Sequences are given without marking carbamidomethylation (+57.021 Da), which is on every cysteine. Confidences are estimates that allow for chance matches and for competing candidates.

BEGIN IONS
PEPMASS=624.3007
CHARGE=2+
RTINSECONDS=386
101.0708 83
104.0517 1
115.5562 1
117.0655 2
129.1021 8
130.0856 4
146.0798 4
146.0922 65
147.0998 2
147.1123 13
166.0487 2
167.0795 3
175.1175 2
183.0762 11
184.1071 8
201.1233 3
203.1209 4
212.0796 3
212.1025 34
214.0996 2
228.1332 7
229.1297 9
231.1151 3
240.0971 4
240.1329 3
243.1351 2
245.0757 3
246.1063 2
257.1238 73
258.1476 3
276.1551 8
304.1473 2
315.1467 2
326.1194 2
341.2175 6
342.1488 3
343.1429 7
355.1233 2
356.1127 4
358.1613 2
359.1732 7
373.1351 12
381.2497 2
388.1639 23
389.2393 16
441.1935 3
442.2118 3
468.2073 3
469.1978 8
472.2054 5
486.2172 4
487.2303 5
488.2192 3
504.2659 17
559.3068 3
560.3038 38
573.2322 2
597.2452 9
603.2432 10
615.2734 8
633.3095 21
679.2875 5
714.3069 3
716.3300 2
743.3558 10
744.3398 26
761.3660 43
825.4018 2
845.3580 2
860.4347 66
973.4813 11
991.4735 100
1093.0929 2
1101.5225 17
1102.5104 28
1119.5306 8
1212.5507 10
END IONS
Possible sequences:
1. VQCVQEVEEK: 99%
Mods: only the fixed ones
Elemental formula: C51H86N14O20S
Share of listed intensity explained: 37%
Bond coverage: 7 of 9
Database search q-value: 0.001
Measured neutral mass: 1246.587 Da
Order not shown by the fragments: V1-Q2, V7-E8
Peaks accounted for: imm(Q) at 101.0708; y7 at 860.4347; y6 at 761.3660; b6 at 744.3398; b3 at 388.1639; y5 at 633.3095; y4 at 504.2659; y1 at 147.1123; y6-H2O at 743.3558; y1-H2O at 129.1021; y2 at 276.1551; b2 at 228.1332; b4 at 487.2303; y1-NH3 at 130.0856; internal-QEVE at 486.2172; y2-H2O at 258.1476; internal-EVE at 358.1613

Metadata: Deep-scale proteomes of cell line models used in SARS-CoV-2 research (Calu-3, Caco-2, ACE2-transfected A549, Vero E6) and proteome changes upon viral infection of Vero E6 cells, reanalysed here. For digestion, trypsin was used. MS used: Orbitrap Fusion Lumos.